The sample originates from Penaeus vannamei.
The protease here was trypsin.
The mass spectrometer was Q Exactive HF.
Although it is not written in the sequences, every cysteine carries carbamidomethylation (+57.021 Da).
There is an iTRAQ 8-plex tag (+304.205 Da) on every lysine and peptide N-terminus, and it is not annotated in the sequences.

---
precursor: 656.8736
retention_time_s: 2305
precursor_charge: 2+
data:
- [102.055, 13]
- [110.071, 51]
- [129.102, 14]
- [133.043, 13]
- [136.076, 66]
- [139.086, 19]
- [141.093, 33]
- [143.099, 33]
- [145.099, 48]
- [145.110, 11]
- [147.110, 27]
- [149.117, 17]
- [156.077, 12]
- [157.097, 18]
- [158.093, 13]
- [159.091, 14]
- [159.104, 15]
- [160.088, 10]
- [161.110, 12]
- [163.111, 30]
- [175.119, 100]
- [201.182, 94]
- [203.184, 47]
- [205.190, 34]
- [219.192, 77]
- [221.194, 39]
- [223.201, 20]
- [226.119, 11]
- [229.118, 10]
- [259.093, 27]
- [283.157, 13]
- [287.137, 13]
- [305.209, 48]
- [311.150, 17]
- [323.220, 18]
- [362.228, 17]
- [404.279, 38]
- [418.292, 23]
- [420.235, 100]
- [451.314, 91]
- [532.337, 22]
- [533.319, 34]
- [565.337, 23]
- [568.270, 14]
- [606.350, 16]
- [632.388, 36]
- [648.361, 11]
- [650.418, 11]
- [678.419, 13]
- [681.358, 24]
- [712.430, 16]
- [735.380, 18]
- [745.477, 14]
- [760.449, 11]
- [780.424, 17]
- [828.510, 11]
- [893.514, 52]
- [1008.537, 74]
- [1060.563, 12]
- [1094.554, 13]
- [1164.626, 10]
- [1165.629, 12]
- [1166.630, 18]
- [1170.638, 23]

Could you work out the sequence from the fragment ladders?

Precursor m/z = 656.8736, charge = 2+, neutral mass = 1311.733 Da.

Reading the y ions from the C-terminus, with water plus a proton (19.018) as the start:
y1 175.119: +156.101 = R
y? 568.270: +393.151 = an unassigned stretch
y? 681.358: +113.088 = L/I
y? 780.424: +99.066 = V
y? 893.514: +113.090 = L/I
Last y ion to whole peptide (MH+): 419.23 = D with the terminal +304.21

From the N-terminus, the b series, with one proton (1.007) as its origin:
b1 420.235: +419.228 = D with the terminal +304.21
b2 533.319: +113.084 = L/I
b3 632.388: +99.069 = V
b4 745.477: +113.089 = L/I

Partial sequence: DLVL[393.151 Da]R. Any L could be I.

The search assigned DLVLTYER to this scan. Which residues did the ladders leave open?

393.151 = TYE (calculated 393.154)
Peptide mass: 1311.734 Da (calculated).

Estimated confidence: 0.98
Matched peaks: 102.06 imm. E; 136.08 imm. Y; 158.09 y1-NH3+; 175.12 y1+; 287.14 y2-NH3+; 420.24 b1+; 533.32 b2+; 568.27 y4+; 632.39 b3+; 648.36 prec-NH3++; 681.36 y5+; 745.48 b4+; 780.42 y6+; 828.51 b5-H2O+; 893.51 y7+